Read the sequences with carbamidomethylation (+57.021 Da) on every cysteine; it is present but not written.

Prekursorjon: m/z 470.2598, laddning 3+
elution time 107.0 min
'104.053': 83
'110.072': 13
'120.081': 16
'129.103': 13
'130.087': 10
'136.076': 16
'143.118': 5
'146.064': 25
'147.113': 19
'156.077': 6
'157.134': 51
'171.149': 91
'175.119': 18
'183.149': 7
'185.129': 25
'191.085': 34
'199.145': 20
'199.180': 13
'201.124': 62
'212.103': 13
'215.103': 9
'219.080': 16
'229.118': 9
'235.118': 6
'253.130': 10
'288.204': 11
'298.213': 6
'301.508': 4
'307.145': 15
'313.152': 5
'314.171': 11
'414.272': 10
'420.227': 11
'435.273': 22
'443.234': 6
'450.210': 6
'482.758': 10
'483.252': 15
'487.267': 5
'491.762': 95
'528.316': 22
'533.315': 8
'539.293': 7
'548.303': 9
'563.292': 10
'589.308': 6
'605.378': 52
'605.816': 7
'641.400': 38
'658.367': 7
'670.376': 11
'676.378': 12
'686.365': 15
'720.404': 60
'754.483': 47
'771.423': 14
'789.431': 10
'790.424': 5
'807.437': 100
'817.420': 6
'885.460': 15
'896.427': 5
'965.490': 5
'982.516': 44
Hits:
  VVDLPNTHLLCK [0.99]
PTMs: only the fixed ones | Formula: C62H105N17O18S | Order taken from the database: none
Interpreted peaks:
147.113,y1 +K
307.145,y2 +C
420.227,y3 +L
533.315,y4 +L
670.376,y5 +H
771.423,y6 +T
885.460,y7 +N
443.234,y7++
982.516,y8 +P
491.762,y8++
548.303,y9++ +L
605.816,y10++ +D
199.145,b2 +VV
314.171,b3 +D
129.103,y1-H2O
130.087,y1-NH3
965.490,y8-NH3
482.758,y8-H2O++
483.252,y8-NH3++
539.293,y9-H2O++
171.149,a2
313.152,internal PNT
450.210,internal PNTH
563.292,internal PNTHL
676.378,internal PNTHLL
110.072,imm(H)

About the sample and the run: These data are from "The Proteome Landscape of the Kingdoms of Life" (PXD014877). Conditions of this sample: organism: Gallus gallus; fraction: high-pH fraction 7. The peptides come from proteins digested with trypsin. Precursors were fragmented using HCD; instrument: Q Exactive.